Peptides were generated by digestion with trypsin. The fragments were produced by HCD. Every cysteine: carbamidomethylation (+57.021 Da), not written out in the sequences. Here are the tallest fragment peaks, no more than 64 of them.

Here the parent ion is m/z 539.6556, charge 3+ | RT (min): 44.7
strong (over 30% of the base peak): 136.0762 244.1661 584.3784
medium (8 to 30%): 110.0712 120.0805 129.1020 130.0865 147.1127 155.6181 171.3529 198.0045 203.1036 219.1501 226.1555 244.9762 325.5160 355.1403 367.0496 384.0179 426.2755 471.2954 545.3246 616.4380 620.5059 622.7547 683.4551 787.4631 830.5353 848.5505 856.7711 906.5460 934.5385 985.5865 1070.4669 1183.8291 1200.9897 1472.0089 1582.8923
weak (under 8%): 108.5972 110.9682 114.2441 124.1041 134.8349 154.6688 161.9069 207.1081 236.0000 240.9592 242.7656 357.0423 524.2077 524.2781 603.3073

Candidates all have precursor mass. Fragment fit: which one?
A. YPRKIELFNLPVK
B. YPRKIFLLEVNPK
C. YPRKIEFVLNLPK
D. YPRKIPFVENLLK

Choice C, YPRKIEFVLNLPK. Matched b and y ions by option: 2 for A, 3 for B, 6 for C and 3 for D.

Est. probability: 0.99
Interpreted peaks: 147.11 -> y1 +K | 244.17 -> y2 +P | 471.30 -> y4 +NL | 584.38 -> y5 +L | 683.46 -> y6 +V | 545.32 -> b4 | 129.10 -> y1-H2O | 130.09 -> y1-NH3 | 226.16 -> y2-H2O | 120.08 -> imm(F) | 136.08 -> imm(Y)